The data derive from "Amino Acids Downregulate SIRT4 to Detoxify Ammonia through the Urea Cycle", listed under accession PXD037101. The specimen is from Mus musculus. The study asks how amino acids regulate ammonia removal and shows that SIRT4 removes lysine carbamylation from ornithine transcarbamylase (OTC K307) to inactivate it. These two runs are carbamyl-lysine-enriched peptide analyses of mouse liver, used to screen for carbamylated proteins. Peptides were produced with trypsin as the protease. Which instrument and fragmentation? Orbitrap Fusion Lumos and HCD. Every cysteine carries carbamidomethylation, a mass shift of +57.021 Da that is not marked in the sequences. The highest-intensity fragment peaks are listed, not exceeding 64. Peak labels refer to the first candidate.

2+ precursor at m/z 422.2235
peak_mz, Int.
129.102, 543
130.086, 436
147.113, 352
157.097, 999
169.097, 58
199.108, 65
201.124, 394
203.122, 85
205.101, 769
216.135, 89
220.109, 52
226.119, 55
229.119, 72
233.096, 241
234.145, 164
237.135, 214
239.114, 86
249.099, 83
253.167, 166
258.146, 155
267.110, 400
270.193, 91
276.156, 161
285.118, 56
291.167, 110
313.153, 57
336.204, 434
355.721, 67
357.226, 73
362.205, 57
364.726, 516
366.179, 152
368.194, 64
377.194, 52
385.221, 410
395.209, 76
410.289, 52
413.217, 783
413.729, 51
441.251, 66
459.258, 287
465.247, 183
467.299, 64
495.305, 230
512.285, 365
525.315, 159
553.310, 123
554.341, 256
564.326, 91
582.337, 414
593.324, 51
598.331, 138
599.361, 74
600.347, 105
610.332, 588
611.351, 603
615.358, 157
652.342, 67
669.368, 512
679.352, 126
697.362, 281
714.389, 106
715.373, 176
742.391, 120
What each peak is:
129.102 → y(1)-H2O
130.086 → y(1)-NH3
147.113 → y(1)
205.101 → a(2)
233.096 → b(2)
258.146 → y(2)-H2O
276.156 → y(2)
336.204 → internal VVH
366.179 → internal VHE
395.209 → y(3)-H2O
413.217 → y(3)
465.247 → internal VVHE
512.285 → y(4)
611.351 → y(5)
742.391 → y(6)
Top hit: TMVVHEK (0.99)
Modified residues: none
Monoisotopic mass: 842.4320 Da
Explained intensity: 38%
Bonds covered: 6 of 6
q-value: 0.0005
Species: Mus musculus
Neutral mass: 842.432 Da
Probable co-eluting peptide: DLRPAGSK, 2+, precursor 422.24. Ions: b(2) 229.119, y(2) 234.145, y(3) 291.167, y(4) 362.205, b(3) 385.221, y(5) 459.258, b(5) 553.310, b(6) 610.332, y(6) 615.358, b(7) 697.362